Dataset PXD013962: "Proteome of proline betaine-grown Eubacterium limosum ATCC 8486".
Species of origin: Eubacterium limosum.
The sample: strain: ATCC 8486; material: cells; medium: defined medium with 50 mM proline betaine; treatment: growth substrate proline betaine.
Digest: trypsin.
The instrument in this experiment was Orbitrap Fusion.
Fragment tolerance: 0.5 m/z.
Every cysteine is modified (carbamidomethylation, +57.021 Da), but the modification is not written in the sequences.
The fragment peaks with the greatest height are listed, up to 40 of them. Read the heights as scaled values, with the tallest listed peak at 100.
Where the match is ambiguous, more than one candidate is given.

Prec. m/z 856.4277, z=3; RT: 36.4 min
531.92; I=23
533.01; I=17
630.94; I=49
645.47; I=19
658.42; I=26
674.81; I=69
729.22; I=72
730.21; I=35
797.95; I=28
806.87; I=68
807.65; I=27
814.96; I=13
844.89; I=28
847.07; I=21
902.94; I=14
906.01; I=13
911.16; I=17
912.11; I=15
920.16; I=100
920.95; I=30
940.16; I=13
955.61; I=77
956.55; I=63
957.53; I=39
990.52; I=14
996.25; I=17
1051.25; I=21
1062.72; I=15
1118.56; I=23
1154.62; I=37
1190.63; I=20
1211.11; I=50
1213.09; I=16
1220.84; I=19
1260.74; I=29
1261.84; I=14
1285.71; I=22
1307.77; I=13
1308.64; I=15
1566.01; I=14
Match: GMLDAAVAGAVYTSPTPDQVYEAIK 0.90
Elemental formula: C114H179N27O38S
Monoisotopic mass: 2566.2625 Da
Mass error: -0.5 ppm
Explained intensity: 53%
Order not fixed by the main ion series: G1-V7, G9-V11, Y12-T13, P15-T16, P17-A23
Annotated peaks: 531.92 -> y9 2+, 630.94 -> y11 2+, 645.47 -> b14-H2O 2+, 658.42 -> b7, 674.81 -> y12 2+, 806.87 -> y14 2+, 847.07 -> y15-H2O 2+, 911.16 -> y17-H2O 2+, 920.16 -> y17 2+, 955.61 -> y18 2+, 996.25 -> y19-H2O 2+, 1062.72 -> y9, 1154.62 -> b23 2+, 1211.11 -> b24 2+, 1260.74 -> y11, 1261.84 -> y11 isotope, 1307.77 -> b14